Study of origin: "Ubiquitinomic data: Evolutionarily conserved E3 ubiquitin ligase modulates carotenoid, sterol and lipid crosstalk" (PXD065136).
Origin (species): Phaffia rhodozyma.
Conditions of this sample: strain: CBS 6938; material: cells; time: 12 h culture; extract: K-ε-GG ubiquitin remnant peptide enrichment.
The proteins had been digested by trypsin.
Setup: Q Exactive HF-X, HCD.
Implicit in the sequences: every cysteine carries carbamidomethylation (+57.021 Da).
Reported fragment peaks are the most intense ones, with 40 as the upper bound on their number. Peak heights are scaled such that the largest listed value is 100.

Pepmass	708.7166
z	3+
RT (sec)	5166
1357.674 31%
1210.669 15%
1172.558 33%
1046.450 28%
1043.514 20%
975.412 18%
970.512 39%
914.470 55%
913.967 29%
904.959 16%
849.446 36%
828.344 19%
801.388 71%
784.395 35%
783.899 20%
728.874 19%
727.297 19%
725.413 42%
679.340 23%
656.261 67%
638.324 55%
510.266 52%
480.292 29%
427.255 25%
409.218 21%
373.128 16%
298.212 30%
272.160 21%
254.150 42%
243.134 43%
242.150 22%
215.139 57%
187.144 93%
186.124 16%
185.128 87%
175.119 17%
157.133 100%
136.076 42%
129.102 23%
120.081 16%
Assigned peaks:
y1 +R	175.12
y3 +FS	409.22
y4 +T	510.27
y5 +Q	638.32
y6 +Y	801.39
y7 +L	914.47
y8 +E	1043.51
y9 +E	1172.56
y11 +GK	1357.67
y11²⁺	679.34
y12²⁺ +V	728.87
y14²⁺ +LQ	849.45
y15²⁺ +E	913.97
y16²⁺ +L	970.51
b2 +AL	185.13
b3 +L	298.21
b4 +E	427.26
b11	1210.67
y13-H2O²⁺	783.90
y13-NH3²⁺	784.40
y15-H2O²⁺	904.96
a2	157.13
int(GK)	186.12
int(LE-CO)	215.14
int(LQ)	242.15
int(LE)	243.13
immonium F	120.08
immonium Y	136.08
Peptide call: ALLELQVGKEELYQTFSR
Confidence in the match: 0.99
Other candidates: none in contention
PTMs: none
Molecular formula: C96H154N24O30
Calculated monoisotopic mass: 2123.1263 Da
Precursor error: +0.8 ppm
Matched intensity: 71%
Backbone bonds with an ion: 13 of 17
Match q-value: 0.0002
Species: Phaffia rhodozyma
Precursor neutral mass: 2123.128 Da